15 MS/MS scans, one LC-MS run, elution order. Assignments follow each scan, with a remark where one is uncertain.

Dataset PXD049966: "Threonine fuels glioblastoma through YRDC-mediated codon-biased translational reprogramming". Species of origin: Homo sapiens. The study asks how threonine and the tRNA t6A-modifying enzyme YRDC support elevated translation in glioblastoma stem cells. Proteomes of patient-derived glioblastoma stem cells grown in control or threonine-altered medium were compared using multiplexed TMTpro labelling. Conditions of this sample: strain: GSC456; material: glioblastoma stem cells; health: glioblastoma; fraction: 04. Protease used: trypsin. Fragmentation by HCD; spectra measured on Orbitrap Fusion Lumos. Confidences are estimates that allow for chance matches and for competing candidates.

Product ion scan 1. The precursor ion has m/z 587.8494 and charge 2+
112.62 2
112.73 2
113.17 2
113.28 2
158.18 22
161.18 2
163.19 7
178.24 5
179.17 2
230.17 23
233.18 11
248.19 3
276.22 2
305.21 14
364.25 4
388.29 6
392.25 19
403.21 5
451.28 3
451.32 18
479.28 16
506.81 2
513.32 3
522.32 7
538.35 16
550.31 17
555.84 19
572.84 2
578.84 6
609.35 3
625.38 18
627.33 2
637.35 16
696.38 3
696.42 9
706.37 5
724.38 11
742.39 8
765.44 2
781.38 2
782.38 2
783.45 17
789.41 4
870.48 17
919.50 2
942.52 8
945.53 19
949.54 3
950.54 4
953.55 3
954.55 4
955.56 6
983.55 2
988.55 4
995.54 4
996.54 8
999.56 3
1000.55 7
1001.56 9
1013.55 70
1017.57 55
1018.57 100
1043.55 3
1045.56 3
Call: no reliable match

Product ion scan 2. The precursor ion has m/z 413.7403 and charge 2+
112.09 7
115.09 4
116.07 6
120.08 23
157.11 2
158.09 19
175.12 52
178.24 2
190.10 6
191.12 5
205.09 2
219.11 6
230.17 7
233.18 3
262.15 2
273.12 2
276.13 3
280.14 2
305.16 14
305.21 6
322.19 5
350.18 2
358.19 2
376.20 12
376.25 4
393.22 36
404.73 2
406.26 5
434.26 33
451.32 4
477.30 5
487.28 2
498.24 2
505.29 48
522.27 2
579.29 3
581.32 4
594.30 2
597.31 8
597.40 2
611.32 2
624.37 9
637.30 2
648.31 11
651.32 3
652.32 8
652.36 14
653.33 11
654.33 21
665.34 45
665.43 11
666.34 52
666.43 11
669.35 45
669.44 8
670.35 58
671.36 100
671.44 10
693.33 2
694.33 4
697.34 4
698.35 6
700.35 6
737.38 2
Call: unidentified

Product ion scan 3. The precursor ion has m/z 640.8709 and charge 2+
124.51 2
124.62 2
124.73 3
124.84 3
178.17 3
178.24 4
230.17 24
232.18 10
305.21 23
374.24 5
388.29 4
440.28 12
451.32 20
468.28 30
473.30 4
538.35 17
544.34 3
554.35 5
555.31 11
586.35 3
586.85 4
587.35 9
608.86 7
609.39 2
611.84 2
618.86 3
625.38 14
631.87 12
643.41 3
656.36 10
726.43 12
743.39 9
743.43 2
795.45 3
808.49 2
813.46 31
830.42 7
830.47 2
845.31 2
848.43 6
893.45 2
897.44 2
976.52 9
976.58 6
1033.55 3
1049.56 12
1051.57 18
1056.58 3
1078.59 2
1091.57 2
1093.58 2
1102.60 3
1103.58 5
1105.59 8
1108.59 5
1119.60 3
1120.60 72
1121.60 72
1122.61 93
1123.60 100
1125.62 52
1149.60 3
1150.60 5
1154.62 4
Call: no reliable match

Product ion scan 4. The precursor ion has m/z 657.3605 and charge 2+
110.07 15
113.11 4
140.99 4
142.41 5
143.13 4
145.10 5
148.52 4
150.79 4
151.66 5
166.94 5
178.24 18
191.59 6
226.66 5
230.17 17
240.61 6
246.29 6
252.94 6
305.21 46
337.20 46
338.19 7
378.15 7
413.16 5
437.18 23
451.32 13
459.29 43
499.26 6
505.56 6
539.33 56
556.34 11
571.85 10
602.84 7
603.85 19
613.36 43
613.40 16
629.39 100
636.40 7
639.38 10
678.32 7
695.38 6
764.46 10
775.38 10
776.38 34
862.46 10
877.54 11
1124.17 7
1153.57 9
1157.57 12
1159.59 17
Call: not identified

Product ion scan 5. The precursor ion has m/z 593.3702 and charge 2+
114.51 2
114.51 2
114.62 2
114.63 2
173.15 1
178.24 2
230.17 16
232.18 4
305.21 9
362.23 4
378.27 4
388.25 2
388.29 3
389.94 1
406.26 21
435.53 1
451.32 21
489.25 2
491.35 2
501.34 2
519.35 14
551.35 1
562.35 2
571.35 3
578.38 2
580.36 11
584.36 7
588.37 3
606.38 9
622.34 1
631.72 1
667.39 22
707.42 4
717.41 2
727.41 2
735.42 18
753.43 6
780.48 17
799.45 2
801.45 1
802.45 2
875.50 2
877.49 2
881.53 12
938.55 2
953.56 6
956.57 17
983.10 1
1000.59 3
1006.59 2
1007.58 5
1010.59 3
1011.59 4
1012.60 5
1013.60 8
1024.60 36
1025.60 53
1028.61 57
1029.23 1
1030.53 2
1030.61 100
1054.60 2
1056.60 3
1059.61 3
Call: no reliable match

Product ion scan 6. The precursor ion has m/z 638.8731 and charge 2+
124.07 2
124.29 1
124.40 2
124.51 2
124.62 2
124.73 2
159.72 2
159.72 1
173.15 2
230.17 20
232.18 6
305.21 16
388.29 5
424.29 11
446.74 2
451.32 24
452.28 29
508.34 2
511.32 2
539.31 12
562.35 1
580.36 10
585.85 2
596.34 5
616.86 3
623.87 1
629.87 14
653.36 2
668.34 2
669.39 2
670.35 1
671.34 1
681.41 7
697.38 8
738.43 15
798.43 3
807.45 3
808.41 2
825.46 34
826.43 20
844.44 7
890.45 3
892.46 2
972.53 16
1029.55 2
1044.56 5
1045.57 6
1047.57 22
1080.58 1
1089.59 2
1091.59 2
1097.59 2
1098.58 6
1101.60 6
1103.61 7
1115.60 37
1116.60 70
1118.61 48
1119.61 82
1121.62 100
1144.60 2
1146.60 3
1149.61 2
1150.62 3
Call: no peptide assigned

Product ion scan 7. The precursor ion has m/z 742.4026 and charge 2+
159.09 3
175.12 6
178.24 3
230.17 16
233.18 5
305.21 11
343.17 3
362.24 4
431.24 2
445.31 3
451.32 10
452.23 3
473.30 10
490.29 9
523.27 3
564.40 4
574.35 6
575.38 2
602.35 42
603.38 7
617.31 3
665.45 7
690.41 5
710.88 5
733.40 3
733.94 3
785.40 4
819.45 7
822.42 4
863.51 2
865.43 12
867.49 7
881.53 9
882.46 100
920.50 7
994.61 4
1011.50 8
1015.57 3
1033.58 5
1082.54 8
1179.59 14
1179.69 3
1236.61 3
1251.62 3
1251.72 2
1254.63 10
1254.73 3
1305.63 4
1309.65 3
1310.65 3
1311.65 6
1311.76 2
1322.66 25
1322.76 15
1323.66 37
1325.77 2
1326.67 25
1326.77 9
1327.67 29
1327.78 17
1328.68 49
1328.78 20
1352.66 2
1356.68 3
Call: unknown

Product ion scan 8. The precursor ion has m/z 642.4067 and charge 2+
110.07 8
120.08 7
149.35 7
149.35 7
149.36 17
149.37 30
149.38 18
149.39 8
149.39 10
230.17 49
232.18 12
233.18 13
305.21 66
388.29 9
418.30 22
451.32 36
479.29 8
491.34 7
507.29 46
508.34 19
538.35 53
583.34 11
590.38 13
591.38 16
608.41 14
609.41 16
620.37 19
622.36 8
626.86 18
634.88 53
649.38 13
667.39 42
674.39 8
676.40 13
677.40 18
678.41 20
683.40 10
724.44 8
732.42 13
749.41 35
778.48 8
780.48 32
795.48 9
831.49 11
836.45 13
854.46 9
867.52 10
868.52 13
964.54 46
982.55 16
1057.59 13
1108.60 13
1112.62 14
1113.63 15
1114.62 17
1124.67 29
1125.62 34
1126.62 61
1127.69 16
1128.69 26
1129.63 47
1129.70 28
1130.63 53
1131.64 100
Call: no peptide assigned

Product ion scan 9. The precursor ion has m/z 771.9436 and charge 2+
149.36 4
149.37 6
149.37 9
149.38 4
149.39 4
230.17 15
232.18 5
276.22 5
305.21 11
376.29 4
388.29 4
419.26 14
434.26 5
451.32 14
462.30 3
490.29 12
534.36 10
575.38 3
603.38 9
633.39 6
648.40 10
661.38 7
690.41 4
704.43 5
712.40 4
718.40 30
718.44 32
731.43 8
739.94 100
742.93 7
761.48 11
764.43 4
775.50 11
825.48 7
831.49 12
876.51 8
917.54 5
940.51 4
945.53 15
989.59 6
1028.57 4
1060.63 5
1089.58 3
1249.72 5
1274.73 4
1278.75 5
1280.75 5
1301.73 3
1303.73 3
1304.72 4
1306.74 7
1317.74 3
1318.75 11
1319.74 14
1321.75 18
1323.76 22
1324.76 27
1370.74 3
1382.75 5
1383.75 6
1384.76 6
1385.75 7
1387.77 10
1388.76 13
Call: (tmtpro)-DIQGLNM(ox)K(tmtpro) (65%)
Ion assignments: y1 (451.32), y3 (712.40), y4 (825.48), b3 (661.38), b4 (718.40), b5 (831.49), b6 (945.53), y2-CH4SO (534.36), y3-CH4SO (648.40), y4-CH4SO (761.48), b7-CH4SO (1028.57), a3 (633.39), a4 (690.41), a6 (917.54), precursor-CH4SO^2 (739.94), whole tag (305.21)

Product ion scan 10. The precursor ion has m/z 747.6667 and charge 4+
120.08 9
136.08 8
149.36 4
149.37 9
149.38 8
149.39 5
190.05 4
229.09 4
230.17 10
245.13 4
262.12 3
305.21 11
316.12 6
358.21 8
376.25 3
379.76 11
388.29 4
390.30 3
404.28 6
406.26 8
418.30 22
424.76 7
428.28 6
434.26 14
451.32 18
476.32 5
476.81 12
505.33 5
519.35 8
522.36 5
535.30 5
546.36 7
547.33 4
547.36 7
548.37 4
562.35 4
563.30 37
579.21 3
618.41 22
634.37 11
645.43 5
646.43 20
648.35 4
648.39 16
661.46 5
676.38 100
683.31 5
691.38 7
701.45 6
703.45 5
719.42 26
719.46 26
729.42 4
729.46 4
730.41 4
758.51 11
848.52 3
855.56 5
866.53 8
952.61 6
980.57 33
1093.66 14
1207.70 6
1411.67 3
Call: (ac)-M(ox)IEM(ox)AAEK(tmtpro)EPFLVPAPPPPLK(tmtpro) (90%)
Monoisotopic mass: 2986.6409 Da | Precursor error: -1.1 ppm | Matched intensity: 16% | Cleavages seen: 8 of 20
Ion assignments: y1 (451.32), y3 (661.46), y4 (758.51), y4^2 (379.76), y5 (855.56), y5^2 (428.28), y6 (952.61), y6^2 (476.81), b1 (190.05), b4 (579.21), b9 (1411.67), imm. F (120.08), whole tag (305.21)

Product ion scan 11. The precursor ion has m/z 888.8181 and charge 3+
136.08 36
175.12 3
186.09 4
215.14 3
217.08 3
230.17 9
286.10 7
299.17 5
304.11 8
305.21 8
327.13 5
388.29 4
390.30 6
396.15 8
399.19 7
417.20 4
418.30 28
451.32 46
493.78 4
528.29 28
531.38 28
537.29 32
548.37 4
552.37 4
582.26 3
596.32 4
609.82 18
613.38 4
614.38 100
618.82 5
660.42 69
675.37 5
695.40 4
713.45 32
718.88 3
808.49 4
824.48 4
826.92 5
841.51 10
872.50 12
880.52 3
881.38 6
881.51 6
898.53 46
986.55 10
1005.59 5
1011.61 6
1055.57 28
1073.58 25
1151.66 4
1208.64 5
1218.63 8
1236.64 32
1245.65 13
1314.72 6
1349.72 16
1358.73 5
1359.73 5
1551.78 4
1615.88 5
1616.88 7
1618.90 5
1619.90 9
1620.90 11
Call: no peptide assigned

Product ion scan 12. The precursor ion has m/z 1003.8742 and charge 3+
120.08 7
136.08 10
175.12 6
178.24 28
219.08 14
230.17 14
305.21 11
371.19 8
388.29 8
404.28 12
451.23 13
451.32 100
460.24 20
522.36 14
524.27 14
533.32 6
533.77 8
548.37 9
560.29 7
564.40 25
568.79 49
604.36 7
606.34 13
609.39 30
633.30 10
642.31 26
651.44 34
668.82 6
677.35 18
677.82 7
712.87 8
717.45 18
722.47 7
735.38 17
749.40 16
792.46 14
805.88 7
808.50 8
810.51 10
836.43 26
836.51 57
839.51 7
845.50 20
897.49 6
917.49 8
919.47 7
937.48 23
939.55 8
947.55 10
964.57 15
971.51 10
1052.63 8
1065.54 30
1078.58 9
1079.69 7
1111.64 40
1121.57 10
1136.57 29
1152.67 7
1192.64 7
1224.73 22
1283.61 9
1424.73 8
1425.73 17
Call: no confident match

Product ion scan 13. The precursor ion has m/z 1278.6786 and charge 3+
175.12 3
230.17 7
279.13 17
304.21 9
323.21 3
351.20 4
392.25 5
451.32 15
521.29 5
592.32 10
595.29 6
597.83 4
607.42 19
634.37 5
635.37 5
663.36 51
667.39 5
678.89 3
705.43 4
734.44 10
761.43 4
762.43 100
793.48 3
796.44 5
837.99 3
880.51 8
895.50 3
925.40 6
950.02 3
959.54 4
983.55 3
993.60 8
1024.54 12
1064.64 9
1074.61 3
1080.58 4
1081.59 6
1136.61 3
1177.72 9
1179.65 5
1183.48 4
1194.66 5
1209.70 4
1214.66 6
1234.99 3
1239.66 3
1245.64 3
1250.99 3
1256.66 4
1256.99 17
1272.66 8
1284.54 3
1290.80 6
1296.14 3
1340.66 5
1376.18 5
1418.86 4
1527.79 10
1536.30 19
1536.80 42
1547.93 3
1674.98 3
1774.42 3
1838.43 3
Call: none found

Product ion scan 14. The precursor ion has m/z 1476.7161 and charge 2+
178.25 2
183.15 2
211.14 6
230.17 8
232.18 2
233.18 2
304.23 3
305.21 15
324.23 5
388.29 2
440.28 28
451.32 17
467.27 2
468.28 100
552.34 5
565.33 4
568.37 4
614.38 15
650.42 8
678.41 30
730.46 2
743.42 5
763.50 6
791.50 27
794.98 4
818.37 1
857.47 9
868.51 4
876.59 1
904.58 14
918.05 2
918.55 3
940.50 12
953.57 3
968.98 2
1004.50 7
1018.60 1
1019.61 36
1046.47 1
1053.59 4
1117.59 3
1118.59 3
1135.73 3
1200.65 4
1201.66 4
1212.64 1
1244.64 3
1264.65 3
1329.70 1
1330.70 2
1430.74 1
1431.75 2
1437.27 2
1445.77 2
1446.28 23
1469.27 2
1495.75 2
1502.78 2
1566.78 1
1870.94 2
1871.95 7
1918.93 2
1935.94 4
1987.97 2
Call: no peptide assigned

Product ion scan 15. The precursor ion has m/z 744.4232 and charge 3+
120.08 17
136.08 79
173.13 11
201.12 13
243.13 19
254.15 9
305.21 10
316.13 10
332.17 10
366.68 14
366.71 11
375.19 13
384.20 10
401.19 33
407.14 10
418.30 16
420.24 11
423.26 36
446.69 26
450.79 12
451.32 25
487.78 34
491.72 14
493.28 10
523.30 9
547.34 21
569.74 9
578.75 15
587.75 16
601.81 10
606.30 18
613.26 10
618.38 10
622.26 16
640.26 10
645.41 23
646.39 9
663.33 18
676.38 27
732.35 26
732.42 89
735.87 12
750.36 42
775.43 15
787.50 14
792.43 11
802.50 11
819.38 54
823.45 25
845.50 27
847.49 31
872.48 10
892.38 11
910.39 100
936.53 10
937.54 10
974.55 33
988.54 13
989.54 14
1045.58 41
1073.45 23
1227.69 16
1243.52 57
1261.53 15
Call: (tmtpro)-QLLQLVALEELDVSSNR (50%)
Ion assignments: b4 (787.50), whole tag (305.21)